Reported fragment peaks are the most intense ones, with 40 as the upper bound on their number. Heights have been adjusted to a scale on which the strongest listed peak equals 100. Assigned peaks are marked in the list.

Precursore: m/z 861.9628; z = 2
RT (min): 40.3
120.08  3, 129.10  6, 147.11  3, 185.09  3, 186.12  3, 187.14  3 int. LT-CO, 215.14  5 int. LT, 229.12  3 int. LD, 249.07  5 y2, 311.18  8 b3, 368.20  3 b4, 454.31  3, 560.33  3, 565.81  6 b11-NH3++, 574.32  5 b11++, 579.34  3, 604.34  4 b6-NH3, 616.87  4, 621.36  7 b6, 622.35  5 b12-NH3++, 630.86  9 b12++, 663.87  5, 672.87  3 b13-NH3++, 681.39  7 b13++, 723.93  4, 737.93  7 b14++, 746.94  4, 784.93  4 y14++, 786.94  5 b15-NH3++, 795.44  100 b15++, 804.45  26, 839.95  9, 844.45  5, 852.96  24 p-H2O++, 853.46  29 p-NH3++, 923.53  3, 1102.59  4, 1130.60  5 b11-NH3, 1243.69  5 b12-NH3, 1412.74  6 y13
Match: GPRGPRPQTSLLTLDD
Certainty: 0.99
Molecular formula: C73H123N23O25
Calculated mass: 1721.9060 Da
Bond coverage: 9 of 15
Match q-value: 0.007
Order not fixed by the main ion series: G1-P2, P5-R6, P7-L11

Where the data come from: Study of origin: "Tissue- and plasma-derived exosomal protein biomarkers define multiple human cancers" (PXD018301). Species in the dataset: Homo sapiens and Mus musculus. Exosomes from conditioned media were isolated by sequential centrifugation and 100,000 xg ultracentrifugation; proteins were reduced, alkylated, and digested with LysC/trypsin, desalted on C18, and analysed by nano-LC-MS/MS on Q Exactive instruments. Proteins were cut into peptides with trypsin. The fragments were produced by HCD.